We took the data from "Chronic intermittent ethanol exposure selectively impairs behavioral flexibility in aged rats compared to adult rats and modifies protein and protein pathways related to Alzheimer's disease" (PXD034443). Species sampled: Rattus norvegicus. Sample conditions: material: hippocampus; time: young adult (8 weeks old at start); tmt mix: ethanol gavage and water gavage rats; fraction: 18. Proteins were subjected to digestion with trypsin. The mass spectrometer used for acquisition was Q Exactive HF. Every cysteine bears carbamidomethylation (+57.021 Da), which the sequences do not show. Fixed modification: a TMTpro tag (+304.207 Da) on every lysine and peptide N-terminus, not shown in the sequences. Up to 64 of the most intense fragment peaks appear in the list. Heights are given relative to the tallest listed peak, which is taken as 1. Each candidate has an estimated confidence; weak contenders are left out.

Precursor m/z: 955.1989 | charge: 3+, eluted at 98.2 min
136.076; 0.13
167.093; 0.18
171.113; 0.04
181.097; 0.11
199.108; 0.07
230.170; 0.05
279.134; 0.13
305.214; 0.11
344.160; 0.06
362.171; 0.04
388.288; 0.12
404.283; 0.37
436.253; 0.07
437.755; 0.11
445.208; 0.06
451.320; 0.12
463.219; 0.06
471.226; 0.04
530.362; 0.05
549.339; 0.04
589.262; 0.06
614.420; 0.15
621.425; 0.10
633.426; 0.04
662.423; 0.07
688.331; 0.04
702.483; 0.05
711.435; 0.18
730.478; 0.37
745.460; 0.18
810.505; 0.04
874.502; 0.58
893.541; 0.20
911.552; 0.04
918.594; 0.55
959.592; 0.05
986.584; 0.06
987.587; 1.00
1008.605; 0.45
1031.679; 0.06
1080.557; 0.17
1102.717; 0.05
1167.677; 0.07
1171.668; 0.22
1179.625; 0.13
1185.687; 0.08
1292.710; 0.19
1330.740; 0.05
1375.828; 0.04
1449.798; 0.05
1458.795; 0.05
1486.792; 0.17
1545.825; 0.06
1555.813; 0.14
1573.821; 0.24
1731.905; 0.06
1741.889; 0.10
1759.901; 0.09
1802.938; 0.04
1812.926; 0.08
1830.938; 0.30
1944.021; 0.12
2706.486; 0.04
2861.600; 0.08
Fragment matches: [(987.587, "b6"), (874.502, "b5"), (1008.605, "y6"), (730.478, "PTVK internal"), (404.283, "b1"), (1171.668, "y7"), (893.541, "y5-H2O"), (711.435, "y3"), (745.460, "b4"), (614.420, "b3"), (279.134, "y2"), (136.076, "imm(Y)"), (181.097, "PT-H2O internal"), (305.214, "tag ion"), (1185.687, "b8"), (199.108, "PT internal"), (1167.677, "b8-H2O"), (463.219, "PTYT internal"), (344.160, "PTY-H2O internal"), (530.362, "KP internal"), (1330.740, "b9-H2O"), (1449.798, "b10"), (959.592, "a6"), (471.226, "PLME internal"), (171.113, "PT-CO internal"), (810.505, "y4"), (911.552, "y5"), (362.171, "PTY internal"), (633.426, "TVK internal")]
Suggested sequence: VPLMELPTYTGSVYPTVKPY - very high, 99%
Mods: only the fixed ones
Monoisotopic mass: 2862.5738 Da
Intensity explained: 56%
Source protein: A-type potassium channel modulatory protein DPP6 (Dpp6, P46101)
Organism: Rattus norvegicus
Termini: one end was not made by the enzyme
Order not shown by the fragments: P2-L3, P7-T8, Y9-T10, G11-V13, P19-Y20